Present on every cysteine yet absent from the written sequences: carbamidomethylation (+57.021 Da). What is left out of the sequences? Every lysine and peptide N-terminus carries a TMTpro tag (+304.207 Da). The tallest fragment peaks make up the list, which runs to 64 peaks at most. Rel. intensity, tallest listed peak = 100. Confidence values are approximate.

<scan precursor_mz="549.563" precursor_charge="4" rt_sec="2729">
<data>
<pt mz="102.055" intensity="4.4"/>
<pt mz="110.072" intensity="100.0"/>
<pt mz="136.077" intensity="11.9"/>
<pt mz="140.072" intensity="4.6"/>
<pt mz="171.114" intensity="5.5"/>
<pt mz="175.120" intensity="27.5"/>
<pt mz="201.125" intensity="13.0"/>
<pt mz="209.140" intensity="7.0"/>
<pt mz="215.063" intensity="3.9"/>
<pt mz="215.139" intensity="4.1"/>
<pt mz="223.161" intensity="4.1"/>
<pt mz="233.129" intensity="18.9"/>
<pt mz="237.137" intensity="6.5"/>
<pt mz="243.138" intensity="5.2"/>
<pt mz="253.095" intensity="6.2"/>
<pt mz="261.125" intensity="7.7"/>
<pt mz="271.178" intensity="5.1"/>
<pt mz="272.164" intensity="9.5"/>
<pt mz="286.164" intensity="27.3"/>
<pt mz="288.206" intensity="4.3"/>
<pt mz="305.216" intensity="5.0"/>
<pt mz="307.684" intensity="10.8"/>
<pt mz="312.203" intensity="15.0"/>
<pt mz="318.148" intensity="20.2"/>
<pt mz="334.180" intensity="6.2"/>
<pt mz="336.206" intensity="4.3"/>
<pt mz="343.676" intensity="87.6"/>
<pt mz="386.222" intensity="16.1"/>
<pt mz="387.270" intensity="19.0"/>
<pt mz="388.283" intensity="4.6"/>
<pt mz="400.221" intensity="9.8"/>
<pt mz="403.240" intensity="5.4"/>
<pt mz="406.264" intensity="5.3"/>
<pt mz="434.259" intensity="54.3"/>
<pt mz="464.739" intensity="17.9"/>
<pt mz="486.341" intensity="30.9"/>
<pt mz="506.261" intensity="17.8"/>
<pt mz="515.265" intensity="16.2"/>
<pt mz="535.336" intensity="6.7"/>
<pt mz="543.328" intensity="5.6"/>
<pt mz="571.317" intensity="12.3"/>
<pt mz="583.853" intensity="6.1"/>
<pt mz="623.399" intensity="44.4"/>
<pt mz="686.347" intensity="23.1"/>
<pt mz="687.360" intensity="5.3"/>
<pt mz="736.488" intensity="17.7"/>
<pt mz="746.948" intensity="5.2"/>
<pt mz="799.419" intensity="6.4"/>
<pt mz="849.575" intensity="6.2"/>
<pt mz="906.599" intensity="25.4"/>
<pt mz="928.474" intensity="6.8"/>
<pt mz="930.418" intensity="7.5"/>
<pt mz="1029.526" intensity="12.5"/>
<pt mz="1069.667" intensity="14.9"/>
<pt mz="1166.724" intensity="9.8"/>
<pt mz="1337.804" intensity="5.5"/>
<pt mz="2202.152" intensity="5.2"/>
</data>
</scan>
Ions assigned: 102.055 immonium E | 110.072 immonium H | 136.077 immonium Y | 171.114 GL internal | 175.120 y(1) | 209.140 HV-CO internal | 233.129 PY-CO internal | 237.137 HV internal | 253.095 HD internal | 261.125 PY internal | 271.178 y(2)-NH3 | 286.164 b(2)^2 | 288.206 y(2) | 305.216 whole tag | 312.203 y(5)^2 | 318.148 PYG internal | 334.180 YGL internal | 336.206 HVV internal | 343.676 b(3)^2 | 387.270 y(3) | 400.221 b(4)^2 | 406.264 a(1) | 434.259 b(1) | 464.739 b(5)^2 | 486.341 y(4) | 506.261 b(6)-H2O^2 | 515.265 b(6)^2 | 535.336 y(9)^2 | 543.328 a(2) | 571.317 b(2) | 583.853 y(10)^2 | 623.399 y(5) | 686.347 b(3) | 736.488 y(6) | 799.419 b(4) | 849.575 y(7) | 906.599 y(8) | 928.474 b(5) | 1029.526 b(6) | 1069.667 y(9) | 1166.724 y(10)
Putative peptide: EHDIETPYGLLHVVIR
Confidence: 0.99
Modifications: only the fixed ones
Formula: C94[13C]7H160N24[15N]2O28
Monoisotopic mass: 2194.2071 Da
Protein: Protein NDRG4 (Ndrg4, Q8BTG7)
Position in protein: 8-23
Species: Mus musculus
Neutral mass: 2194.223 Da
Order not fixed by the main ion series: none

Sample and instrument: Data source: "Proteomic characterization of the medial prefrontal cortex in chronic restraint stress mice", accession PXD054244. In terms of species, the sample is from Mus musculus. The sample: material: medial prefrontal cortex. The proteins were cleaved with trypsin. MS instrument: Orbitrap Fusion Lumos.